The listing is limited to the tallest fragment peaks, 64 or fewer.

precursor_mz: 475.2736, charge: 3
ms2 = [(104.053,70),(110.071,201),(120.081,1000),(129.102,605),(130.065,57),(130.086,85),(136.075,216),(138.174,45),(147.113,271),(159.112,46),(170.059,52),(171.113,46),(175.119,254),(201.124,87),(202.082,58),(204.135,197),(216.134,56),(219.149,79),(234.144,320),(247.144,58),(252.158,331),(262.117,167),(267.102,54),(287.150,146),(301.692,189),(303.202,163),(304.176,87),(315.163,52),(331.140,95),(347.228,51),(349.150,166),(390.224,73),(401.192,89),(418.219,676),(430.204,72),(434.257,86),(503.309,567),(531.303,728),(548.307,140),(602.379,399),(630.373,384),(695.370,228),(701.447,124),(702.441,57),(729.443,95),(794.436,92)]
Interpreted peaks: {"y1": 147.113, "y2": 234.144, "y3": 347.228, "y4": 434.257, "y5": 548.307, "y6": 695.370, "y7": 794.436, "b2": 304.176, "b3": 418.219, "b4": 531.303, "b5": 630.373, "b6": 729.443, "y1-H2O": 129.102, "y1-NH3": 130.086, "y2-H2O": 216.134, "b2-NH3": 287.150, "b3-NH3": 401.192, "a3": 390.224, "a4": 503.309, "a5": 602.379, "a6": 701.447, "internal SL": 201.124, "internal NS": 202.082, "internal VF-CO": 219.149, "internal VF": 247.144, "internal FN": 262.117, "internal NSL": 315.163, "internal FNS-H2O": 331.140, "internal FNS": 349.150, "imm. F": 120.081}
Proposed peptides:
1. FRNLVVFNSLSK [0.99]
Mods: none | Molecular formula: C66H106N18O17 | Calculated mass: 1422.7983 Da | Error: +0.4 ppm | Explained intensity: 78% | Cleavages seen: 10 of 11 | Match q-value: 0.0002 | Precursor neutral mass: 1422.799 Da

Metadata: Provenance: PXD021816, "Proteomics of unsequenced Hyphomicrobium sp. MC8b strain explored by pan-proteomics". Source species: Hyphomicrobium sp. MC8b. Sample conditions: strain: MC8b; material: cells; medium: mineral minimal medium; time: exponential phase; genome: PRJEB40967. Cleavage enzyme: trypsin. Instrument used: Q Exactive HF.